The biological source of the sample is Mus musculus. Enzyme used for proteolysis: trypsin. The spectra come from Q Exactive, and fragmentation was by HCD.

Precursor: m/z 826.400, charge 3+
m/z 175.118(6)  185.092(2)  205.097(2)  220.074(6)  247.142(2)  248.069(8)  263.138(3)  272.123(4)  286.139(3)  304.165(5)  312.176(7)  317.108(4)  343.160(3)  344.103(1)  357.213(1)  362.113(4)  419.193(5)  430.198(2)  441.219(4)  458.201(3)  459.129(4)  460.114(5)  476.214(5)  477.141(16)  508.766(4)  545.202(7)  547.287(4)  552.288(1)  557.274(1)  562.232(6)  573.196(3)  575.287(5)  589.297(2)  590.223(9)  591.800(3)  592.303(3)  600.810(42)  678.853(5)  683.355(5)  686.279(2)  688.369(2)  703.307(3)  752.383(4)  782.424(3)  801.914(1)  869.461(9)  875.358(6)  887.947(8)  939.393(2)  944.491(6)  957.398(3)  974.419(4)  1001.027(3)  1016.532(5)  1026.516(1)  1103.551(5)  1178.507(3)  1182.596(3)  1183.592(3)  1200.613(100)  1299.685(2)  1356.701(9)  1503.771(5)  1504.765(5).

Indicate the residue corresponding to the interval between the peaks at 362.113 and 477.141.
gap=115.028; residue=aspartate (D); residue mass=115.027

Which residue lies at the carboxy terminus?
That is arginine (R).

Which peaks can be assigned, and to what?
175.118: y_1, 312.176: y_2, 441.219: y_3, 683.355: y_4, 782.424: y_5, 869.461: y_6, 1016.532: y_7, 508.766: y_7(2+), 1103.551: y_8, 552.288: y_8(2+), 1200.613: y_9, 600.810: y_9(2+), 1299.685: y_10, 1356.701: y_11, 678.853: y_11(2+), 1503.771: y_12, 752.383: y_12(2+), 801.914: y_13(2+), 887.947: y_15(2+), 944.491: y_16(2+), 1001.027: y_17(2+), 248.069: b_2, 362.113: b_3, 477.141: b_4, 590.223: b_5, 703.307: b_6, 875.358: b_8, 974.419: b_9, 1178.507: b_11, 1182.596: y_9-H2O, 1183.592: y_9-NH3, 591.800: y_9-H2O(2+), 592.303: y_9-NH3(2+), 344.103: b_3-H2O, 459.129: b_4-H2O, 460.114: b_4-NH3, 573.196: b_5-NH3, 686.279: b_6-NH3, 957.398: b_9-NH3, 220.074: a_2, 185.092: PS internal, 205.097: FG internal, 247.142: VF internal, 272.123: GDV internal, 286.139: LGD internal, 304.165: VFG internal, 317.108: SND internal, 343.160: NDL internal, 419.193: GDVF internal, 1504.765: y_12+i

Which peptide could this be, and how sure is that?
C(+57.02)SNDLLGDVFGVPSFSVK(+114.04)EHR, probability 99%

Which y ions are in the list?
y1, y2, y3, y4, y5, y6, y7, y8, y9, y10, y11, y12, y13, y15, y16 and y17.